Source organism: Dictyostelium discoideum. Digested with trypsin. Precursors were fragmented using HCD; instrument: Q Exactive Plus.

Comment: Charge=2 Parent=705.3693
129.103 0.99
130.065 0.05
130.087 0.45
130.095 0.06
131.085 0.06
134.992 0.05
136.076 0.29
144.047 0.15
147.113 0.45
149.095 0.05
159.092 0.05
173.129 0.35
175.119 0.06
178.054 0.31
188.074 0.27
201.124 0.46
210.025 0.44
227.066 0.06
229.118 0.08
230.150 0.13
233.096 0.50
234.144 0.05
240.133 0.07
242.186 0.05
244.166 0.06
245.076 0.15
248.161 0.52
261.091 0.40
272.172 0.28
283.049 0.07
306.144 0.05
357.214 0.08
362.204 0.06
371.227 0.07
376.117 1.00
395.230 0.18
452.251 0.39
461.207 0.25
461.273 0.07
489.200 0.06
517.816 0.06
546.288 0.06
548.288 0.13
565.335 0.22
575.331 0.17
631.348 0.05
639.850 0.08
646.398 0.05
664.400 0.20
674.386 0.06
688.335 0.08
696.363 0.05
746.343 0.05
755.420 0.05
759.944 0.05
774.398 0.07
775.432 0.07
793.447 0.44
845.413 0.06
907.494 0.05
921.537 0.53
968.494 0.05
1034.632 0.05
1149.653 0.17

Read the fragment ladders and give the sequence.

The neutral mass is 1408.724 Da for the 2+ precursor at m/z 705.3693.

y ladder, read from the C-terminal end, beginning with water plus a proton (19.018):
y1 147.113: +128.095 = K
y2 248.161: +101.048 = T
y3 395.230: +147.069 = F
y4 452.251: +57.021 = G
y5 565.335: +113.084 = L/I
y6 664.400: +99.065 = V
y7 793.447: +129.047 = E
y8 921.537: +128.090 = K
y9 1034.632: +113.095 = L/I
y10 1149.653: +115.021 = D
End of the y ladder to MH+: 260.08 = possibly E + M (order not shown)

b ions, from the N-terminus, starting at a proton (1.007):
b2 261.091: +260.084 = possibly E + M (order not shown)
b3 376.117: +115.026 = D
b4 489.200: +113.083 = L/I
b6 746.343: +257.143 = possibly E + K, or R + T (order not shown)
b7 845.413: +99.070 = V

These steps get as far as [gap 260.084]DLKEVLGFTK, leaving the gaps open. L is written for L/I.

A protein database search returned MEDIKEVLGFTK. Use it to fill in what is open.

ME weighs 260.083, for the gap of 260.084.
Calculated mass 1408.727 Da; observed 1408.724 Da.

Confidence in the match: 0.99
Matched peaks: 376.12 b3+, 129.10 y1-H2O+, 921.54 y8+, 248.16 y2+, 233.10 a2+, 201.12 int. DI-CO, 130.09 y1-NH3+, 147.11 y1+, 793.45 y7+, 261.09 b2+, 452.25 y4+, 461.21 a4+, 565.34 y5+, 664.40 y6+, 395.23 y3+, 575.33 y10++, 1149.65 y10+, 245.08 int. ED, 230.15 y2-H2O+, 357.21 int. DIK, 639.85 y11++, 229.12 int. DI, 461.27 y8++, 775.43 y7-H2O+, 371.23 int. IKE, 845.41 b7+, 489.20 b4+, 227.07 int. ED-H2O, 517.82 y9++, 1034.63 y9+, 646.40 y6-H2O+, 242.19 int. IK, 306.14 int. GFT, 696.36 precursor-H2O++, 746.34 b6+